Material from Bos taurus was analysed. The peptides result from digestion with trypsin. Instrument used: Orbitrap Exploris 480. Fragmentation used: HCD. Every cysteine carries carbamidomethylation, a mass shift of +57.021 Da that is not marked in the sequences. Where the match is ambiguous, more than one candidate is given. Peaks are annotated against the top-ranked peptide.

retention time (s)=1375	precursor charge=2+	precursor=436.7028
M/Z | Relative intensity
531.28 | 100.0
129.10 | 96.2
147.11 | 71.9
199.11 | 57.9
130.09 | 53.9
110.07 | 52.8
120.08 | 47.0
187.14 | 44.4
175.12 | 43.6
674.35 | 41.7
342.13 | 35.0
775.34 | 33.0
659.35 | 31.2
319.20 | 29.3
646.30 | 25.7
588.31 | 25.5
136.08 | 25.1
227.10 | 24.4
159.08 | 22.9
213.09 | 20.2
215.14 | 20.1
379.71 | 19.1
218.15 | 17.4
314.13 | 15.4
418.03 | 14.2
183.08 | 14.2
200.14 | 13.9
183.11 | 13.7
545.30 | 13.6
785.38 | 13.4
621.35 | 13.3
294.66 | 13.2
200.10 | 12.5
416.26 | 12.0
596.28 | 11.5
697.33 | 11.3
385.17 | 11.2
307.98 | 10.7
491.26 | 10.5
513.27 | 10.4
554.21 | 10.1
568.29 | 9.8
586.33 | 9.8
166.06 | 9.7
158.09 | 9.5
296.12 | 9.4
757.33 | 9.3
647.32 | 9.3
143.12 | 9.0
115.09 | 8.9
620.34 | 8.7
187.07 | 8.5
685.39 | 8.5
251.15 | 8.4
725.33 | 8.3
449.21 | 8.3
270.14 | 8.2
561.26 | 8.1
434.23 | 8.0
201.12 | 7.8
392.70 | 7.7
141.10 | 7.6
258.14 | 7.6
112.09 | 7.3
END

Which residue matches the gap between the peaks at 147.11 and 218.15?
Between the peaks lies a gap of 71.04, matching alanine (A), for which the residue mass is 71.04.

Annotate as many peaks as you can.
129.10,y1-H2O
130.09,y1-NH3
147.11,y1
199.11,a2
200.14,y2-H2O
201.12,y2-NH3
218.15,y2
227.10,b2
314.13,a3
319.20,y3
342.13,b3
385.17,internal-PDTA
434.23,y4
513.27,y5-H2O
531.28,y5
554.21,b5
646.30,y6
757.33,y7-H2O
775.34,y7

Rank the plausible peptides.
PEDPDTAK
Reliability: 99%

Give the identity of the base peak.
Peak at m/z 531.28, assigned y5: the last 5 residues (PDTAK), charge 1+.

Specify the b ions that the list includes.
b2, b3 and b5.

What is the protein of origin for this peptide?
S-arrestin (SAG, P08168), residues 360 to 367.

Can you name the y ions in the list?
y1, y2, y3, y4, y5, y6 and y7.